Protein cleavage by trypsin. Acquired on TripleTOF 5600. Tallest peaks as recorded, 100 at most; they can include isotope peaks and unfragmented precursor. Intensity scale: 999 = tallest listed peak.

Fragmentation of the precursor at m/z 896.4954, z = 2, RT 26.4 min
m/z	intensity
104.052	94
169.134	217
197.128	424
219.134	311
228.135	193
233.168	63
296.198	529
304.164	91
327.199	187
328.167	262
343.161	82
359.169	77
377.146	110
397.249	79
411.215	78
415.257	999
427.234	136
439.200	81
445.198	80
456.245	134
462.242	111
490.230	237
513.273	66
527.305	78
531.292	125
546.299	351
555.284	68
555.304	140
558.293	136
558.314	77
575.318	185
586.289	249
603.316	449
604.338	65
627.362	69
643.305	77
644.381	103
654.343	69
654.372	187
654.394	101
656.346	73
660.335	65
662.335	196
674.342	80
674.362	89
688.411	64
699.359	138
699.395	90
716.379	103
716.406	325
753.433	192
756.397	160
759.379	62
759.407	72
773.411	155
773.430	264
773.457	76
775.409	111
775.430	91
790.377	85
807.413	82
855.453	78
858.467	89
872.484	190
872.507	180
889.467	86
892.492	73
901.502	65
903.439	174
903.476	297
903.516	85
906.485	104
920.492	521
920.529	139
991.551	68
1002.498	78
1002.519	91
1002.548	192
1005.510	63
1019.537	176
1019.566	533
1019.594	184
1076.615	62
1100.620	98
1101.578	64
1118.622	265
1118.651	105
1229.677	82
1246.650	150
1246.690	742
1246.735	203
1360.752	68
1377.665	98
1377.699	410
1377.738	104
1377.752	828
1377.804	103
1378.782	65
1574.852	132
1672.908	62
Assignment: LFDNILGFVVQMPVVT (99%)
Modifications: none
Elemental formula: C85H134N18O22S
Error: +6.8 ppm
Residues whose order the peaks leave open: L1-N4, P13-V14
Annotated peaks:
- y4, 415.257
- b11, 1246.690
- b9, 1019.566
- internal PVV, 296.198
- b8, 920.492
- b5, 603.316
- internal PV, 197.128
- y5, 546.299
- b6, 716.406
- y2, 219.134
- b8-NH3, 903.476
- b10, 1118.622
- y7, 773.430
- b5-NH3, 586.289
- b4, 490.230
- internal PV-CO, 169.134
- internal NI, 228.135
- y8, 872.484
- a5, 575.318
- b7-NH3, 756.397
- b7, 773.411
- b6-NH3, 699.359
- internal DNIL, 456.245
- internal FDN, 377.146
- b12, 1377.738
- b10-H2O, 1100.620
- Imm-M, 104.052
- internal GFV, 304.164
- b9-NH3, 1002.519
- y6, 674.362
- b11-NH3, 1229.677
- internal DNI, 343.161
- y4-H2O, 397.249
- y8-NH3, 855.453
- y6-H2O, 656.346
- a8, 892.492
- a6, 688.411
- b10-NH3, 1101.578
- a2, 233.168
- b15, 1672.908